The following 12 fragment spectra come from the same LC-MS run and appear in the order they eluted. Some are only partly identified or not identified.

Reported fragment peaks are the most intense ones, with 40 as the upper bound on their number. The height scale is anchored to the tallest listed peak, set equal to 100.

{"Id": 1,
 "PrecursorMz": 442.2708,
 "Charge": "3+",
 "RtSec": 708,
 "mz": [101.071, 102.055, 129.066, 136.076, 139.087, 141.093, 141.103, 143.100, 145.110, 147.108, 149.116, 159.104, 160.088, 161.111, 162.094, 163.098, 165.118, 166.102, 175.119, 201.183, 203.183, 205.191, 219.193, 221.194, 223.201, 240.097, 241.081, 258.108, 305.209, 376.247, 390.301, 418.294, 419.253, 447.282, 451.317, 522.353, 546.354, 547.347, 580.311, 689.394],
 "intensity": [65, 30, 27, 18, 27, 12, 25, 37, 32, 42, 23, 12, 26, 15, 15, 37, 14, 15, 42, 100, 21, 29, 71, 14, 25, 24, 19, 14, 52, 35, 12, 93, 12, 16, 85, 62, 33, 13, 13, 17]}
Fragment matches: no assignments
Putative IDs: unassigned

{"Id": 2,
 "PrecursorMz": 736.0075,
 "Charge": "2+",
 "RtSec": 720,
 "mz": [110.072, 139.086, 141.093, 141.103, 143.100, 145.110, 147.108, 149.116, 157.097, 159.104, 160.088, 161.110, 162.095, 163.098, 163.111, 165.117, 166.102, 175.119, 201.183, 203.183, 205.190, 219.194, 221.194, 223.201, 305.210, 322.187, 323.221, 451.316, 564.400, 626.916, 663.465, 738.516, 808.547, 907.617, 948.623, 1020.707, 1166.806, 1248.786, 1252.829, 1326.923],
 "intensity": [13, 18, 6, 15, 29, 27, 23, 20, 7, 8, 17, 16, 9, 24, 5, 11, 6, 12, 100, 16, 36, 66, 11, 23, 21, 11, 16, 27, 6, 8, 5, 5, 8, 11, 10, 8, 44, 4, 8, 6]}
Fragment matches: no assignments
Putative IDs: no reliable match

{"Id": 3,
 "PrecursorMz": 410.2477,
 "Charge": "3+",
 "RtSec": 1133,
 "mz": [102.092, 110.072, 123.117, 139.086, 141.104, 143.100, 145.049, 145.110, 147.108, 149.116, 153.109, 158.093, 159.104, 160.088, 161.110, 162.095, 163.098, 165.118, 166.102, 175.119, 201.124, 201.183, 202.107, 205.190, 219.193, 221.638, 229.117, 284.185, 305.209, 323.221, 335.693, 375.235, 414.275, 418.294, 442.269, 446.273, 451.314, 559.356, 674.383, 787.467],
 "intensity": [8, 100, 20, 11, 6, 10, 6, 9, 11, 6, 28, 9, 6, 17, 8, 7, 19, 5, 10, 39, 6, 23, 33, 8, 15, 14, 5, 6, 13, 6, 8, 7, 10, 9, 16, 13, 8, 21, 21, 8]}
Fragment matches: imm. H at 110.07, y1 at 175.12, y5 at 559.36, y6 at 674.38, b1 at 442.27, b1^2+ at 221.64, y4 at 446.27, a1 at 414.28, y1-NH3 at 158.09, b3^2+ at 335.69, y7 at 787.47, y3 at 375.24, SL internal at 201.12, LD internal at 229.12
Putative IDs:
- [+304.2054]-HLDLASLR (confidence 95%)

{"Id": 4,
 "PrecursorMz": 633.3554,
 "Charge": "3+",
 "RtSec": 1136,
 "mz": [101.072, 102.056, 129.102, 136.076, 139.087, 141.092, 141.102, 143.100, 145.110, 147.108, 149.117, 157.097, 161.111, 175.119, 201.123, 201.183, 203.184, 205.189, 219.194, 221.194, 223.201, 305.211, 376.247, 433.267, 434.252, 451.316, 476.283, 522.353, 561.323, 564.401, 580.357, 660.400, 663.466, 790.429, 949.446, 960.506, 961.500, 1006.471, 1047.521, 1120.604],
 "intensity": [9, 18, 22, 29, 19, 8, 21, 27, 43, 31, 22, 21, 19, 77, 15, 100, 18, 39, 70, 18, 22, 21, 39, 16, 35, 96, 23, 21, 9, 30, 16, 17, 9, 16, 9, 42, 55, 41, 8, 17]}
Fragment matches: no assignments
Putative IDs: not identified

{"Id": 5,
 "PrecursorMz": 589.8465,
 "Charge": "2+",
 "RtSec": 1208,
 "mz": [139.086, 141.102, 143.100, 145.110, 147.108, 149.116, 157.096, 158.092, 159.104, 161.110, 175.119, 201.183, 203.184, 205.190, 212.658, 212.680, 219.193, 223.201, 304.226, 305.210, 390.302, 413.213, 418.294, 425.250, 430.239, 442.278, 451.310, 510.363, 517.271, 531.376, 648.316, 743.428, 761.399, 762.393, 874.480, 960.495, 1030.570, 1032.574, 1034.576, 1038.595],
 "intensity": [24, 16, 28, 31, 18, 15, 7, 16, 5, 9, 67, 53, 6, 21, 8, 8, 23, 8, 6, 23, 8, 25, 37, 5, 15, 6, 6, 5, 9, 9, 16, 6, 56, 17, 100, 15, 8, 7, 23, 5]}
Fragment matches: y1 at 175.12, y7 at 761.40, b1 at 418.29, y4-NH3 at 413.21, tag ion at 305.21, y1-NH3 at 158.09, y6 at 648.32, y4 at 430.24, y5 at 517.27, b2 at 531.38, a1 at 390.30
Putative IDs:
- [+304.2054]-ILMSPSAR (confidence 85%)

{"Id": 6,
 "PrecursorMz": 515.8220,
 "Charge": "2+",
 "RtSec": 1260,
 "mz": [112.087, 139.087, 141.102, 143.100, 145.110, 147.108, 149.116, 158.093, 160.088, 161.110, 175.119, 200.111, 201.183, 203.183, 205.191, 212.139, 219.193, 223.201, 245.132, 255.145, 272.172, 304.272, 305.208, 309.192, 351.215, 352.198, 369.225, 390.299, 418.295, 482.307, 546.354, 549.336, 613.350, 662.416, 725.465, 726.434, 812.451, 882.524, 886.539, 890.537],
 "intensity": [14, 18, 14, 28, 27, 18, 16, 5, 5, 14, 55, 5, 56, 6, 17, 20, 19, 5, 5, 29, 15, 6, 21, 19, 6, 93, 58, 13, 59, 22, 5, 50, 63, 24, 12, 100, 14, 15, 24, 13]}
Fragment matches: no assignments
Putative IDs: no reliable match

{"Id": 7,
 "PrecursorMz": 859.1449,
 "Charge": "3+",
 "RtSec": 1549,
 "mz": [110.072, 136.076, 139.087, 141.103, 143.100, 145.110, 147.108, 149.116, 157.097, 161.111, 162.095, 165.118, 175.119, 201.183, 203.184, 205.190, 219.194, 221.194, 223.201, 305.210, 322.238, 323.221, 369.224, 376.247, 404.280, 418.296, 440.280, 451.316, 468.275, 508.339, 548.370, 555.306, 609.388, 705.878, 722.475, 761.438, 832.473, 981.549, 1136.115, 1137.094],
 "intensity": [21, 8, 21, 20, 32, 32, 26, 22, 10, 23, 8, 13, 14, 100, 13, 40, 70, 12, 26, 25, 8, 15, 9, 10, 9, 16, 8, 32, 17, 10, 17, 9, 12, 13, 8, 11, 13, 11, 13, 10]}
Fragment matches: no assignments
Putative IDs: none found

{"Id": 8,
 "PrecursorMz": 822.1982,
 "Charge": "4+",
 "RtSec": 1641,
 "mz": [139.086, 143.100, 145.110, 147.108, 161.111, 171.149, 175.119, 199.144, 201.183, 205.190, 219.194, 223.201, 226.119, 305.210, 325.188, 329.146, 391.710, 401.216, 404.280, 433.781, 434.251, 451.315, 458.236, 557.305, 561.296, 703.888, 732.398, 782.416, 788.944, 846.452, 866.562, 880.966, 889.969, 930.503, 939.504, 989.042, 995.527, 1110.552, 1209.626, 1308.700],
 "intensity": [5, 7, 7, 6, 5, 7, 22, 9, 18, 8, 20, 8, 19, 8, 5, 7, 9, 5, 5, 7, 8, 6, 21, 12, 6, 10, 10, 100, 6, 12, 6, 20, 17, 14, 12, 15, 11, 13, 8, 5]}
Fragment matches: no assignments
Putative IDs: none found
Several fragments fit a peptide of similar m/z: [+304.2054]-EK[+304.2054]PQEADGIDSVVVVDNVPQVGPER (4+), giving y1 at 175.12, y3 at 401.22, y4 at 458.24, y5 at 557.31, y7 at 782.42, b2 at 866.56, y9 at 995.53, y10 at 1110.55, y11 at 1209.63

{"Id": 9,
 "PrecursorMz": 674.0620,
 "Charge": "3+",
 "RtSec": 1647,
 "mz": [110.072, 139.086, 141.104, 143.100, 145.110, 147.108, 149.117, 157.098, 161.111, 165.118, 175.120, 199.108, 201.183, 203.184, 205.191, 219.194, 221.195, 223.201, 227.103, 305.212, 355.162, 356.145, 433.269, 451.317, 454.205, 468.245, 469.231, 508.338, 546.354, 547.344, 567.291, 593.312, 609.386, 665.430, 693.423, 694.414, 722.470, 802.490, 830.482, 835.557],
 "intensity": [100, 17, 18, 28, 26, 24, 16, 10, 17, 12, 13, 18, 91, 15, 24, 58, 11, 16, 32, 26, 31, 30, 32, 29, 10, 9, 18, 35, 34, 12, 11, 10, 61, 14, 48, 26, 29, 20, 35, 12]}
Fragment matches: no assignments
Putative IDs: no reliable match
Several fragments fit a peptide of similar m/z: [+304.2054]-QLFHPEQLITGK[+304.2054] (3+), giving y1 at 451.32, y2 at 508.34, b2 at 546.35, y3 at 609.39, b3 at 693.42, y4 at 722.47, b4 at 830.48, y5 at 835.56

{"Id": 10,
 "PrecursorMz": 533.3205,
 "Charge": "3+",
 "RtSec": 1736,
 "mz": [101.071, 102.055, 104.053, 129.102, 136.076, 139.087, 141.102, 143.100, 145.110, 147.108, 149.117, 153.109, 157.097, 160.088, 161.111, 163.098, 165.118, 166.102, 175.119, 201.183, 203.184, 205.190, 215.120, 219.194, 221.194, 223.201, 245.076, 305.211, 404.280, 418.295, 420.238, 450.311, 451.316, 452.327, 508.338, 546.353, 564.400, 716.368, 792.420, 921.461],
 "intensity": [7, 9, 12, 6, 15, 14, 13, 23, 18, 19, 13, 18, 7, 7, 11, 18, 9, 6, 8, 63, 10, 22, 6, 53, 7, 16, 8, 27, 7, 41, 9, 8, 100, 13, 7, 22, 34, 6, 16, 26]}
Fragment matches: y1 at 451.32, y2 at 564.40, tag ion at 305.21, b5 at 921.46, b4 at 792.42, imm. M at 104.05, imm. E at 102.06, imm. Q at 101.07, b1 at 404.28
Putative IDs:
- [+304.2054]-VQMEELLK[+304.2054] (confidence 85%)

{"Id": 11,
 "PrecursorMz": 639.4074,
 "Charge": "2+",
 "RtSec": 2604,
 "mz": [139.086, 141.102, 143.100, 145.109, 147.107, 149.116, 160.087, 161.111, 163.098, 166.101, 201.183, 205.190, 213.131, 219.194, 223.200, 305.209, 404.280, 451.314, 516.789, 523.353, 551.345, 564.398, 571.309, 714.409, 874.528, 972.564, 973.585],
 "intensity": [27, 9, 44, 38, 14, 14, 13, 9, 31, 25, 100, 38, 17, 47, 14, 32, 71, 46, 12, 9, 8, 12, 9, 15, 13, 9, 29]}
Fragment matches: no assignments
Putative IDs: none found

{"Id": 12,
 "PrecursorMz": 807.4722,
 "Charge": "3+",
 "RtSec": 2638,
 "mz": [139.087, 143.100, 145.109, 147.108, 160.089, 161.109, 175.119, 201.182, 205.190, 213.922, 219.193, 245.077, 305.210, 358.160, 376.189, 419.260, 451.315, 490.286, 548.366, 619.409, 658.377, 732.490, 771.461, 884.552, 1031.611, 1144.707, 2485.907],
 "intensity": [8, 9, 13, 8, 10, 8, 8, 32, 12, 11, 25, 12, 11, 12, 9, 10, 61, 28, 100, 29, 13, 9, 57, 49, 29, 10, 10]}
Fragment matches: no assignments
Putative IDs: none found
Several fragments fit a peptide of similar m/z: [+304.2054]-NAPAIIFIDELDAIAPK[+304.2054] (3+), giving y1 at 451.32, y3 at 619.41, y4 at 732.49, b5 at 771.46, b6 at 884.55, b8 at 1144.71

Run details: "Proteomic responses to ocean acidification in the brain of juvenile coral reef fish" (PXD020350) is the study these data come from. organism=Acanthochromis polyacanthus. Sample conditions: material: whole brain; time: juvenile, 5 weeks old; extract: protein, tryptic peptides, SCX fractionated; mixed channels: control and elevated CO2 (short-term, long-term, inter-generational) for sensitive and tolerant parental phenotypes. The peptides come from proteins digested with trypsin. The instrument was Q Exactive HF.